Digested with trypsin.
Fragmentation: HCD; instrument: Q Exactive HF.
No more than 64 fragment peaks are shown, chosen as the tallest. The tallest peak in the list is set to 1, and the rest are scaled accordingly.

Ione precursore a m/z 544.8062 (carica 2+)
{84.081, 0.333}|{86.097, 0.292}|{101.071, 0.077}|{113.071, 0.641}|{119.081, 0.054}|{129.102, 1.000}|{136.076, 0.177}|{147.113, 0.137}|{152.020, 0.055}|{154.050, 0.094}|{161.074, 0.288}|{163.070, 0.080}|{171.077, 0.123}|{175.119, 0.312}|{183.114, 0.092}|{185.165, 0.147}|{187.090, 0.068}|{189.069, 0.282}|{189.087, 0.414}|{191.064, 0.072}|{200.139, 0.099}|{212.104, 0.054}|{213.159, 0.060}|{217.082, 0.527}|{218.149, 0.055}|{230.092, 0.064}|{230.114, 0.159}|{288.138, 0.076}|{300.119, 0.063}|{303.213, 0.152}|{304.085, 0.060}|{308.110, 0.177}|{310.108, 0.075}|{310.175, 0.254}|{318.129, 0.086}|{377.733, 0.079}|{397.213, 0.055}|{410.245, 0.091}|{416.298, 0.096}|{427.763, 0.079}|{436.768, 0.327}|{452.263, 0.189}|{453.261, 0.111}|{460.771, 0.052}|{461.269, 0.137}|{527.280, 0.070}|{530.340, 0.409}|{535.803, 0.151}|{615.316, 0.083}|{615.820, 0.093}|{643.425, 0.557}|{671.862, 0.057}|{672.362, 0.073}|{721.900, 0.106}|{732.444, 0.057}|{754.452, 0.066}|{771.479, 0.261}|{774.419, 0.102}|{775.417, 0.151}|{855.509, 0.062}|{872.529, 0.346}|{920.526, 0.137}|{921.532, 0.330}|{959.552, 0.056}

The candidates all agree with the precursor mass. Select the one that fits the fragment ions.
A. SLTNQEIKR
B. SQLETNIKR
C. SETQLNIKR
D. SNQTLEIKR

Option C, SETQLNIKR.

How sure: almost certain
Fragment ions:
y1+: 175.12
y2+: 303.21
y3+: 416.30
y4+: 530.34
y5+: 643.43
y6+: 771.48
y7+: 872.53
y7++: 436.77
b2+: 217.08
b3+: 318.13
y6-NH3+: 754.45
y6-NH3++: 377.73
y7-NH3+: 855.51
y7-H2O++: 427.76
b3-H2O+: 300.12
a2+: 189.09
parent-H2O++: 535.80
imm K-NH3: 84.08
imm L/I: 86.10
imm Q: 101.07